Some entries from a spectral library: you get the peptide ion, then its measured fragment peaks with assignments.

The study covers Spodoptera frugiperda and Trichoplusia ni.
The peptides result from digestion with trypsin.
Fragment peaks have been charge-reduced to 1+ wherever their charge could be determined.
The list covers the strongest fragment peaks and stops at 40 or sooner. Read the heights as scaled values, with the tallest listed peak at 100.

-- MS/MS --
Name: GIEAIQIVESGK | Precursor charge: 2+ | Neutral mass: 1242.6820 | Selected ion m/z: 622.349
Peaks
110.072   4, 120.081   5, 129.102   10 "y1-H2O+", 130.086   4 "y1-NH3+", 136.076   7, 143.118   100 "a2+", 147.113   9 "y1+", 157.134   4, 171.113   50 "b2+", 173.092   4 "EA-CO internal"
175.119   6, 197.129   7, 201.087   10 "EA internal", 204.134   9 "y2+", 212.103   4, 214.155   5 "IQ-CO internal", 228.134   4, 242.150   18 "IQ internal", 268.166   4, 291.166   28 "y3+"
296.161   5, 300.155   24 "b3+", 313.187   11 "AIQ internal", 324.189   5, 355.235   6 "IQI internal", 371.193   16 "b4+", 402.199   11 "y4-H2O+", 420.209   21 "y4+", 424.214   4, 426.270   5 "AIQI internal"
442.226   4 "EAIQ internal", 519.277   25 "y5+", 632.361   20 "y6+", 742.409   5 "y7-H2O+", 743.394   18 "y7-NH3+", 760.419   18 "y7+", 805.420   9, 873.503   13 "y8+", 944.540   11 "y9+", 1073.586   9 "y10+"
Match probability: 0.99

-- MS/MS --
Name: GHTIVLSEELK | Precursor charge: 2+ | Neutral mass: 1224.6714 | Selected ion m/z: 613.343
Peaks
110.072   24 "imm. H", 120.081   11, 122.072   10, 129.102   31 "y1-H2O+", 130.086   17 "y1-NH3+", 136.076   12, 147.113   27 "y1+", 150.066   9, 167.093   29 "a2+", 169.134   10
175.119   12, 178.061   27, 183.055   9, 185.165   11 "IV-CO internal", 195.088   100 "b2+", 197.128   7 "TI-H2O internal", 199.108   8, 213.160   7 "IV internal", 215.139   19 "TI internal", 227.103   8
233.132   14, 234.099   16, 243.134   6 "EL internal", 260.197   18 "y2+", 278.125   18 "b3-H2O+", 288.203   7, 296.135   29 "b3+", 312.180   16, 314.208   8 "TIV internal", 346.125   11 "SEE internal"
371.229   8 "y3-H2O+", 391.208   8 "b4-H2O+", 459.209   9 "LSEE internal", 605.314   12 "y5+", 718.398   11 "y6+", 739.346   12, 817.467   13 "y7+", 930.551   8 "y8+", 1031.599   13 "y9+", 1053.531   11
Match probability: 0.99

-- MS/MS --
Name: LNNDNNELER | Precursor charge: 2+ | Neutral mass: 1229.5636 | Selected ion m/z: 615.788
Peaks
110.072   14, 129.102   16, 141.102   20, 147.113   11, 169.097   20, 175.119   88 "y1+", 183.113   54, 184.072   10, 200.139   15 "a2+", 211.108   37 "b2-NH3+"
212.067   15, 228.134   49 "b2+", 229.093   16 "NN internal", 230.077   10 "ND internal", 266.150   16, 286.151   11 "y2-H2O+", 304.162   39 "y2+", 417.246   48 "y3+", 528.278   15 "y4-H2O+", 546.290   27 "y4+"
643.304   10 "y5-NH3+", 660.331   37 "y5+", 714.304   28, 757.350   19 "y6-NH3+", 774.374   84 "y6+", 778.303   45, 785.341   11, 849.342   10, 882.395   56, 889.401   55 "y7+"
946.393   33, 979.449   61, 986.417   30 "y8-NH3+", 1003.443   100 "y8+", 1013.423   16, 1043.446   51, 1083.436   12, 1100.459   27 "y9-NH3+", 1117.486   31 "y9+", 1128.457   31
Match probability: 0.99

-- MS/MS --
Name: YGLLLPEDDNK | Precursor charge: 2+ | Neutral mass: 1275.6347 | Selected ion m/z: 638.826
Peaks
110.072   33, 120.081   23, 129.102   39 "y1-H2O+", 130.086   16 "y1-NH3+", 136.076   63 "imm. Y", 144.102   19, 147.113   26 "y1+", 175.119   27, 183.149   33, 185.165   20
187.144   69, 199.180   22, 201.124   18, 215.139   26, 221.092   51 "b2+", 227.103   18, 227.175   17, 261.156   29 "y2+", 284.197   26 "GLL internal", 289.155   22
334.176   76 "b3+", 341.146   17, 376.183   14 "y3+", 402.239   19, 419.267   15, 457.157   25 "PEDD internal", 491.211   21 "y4+", 624.349   22, 652.323   14, 661.407   15
671.372   22, 700.281   14 "y6-NH3+", 717.304   100 "y6+", 721.399   70, 755.421   33, 772.422   15, 783.415   30, 830.389   29 "y7+", 866.453   27, 930.452   33
Match probability: 0.99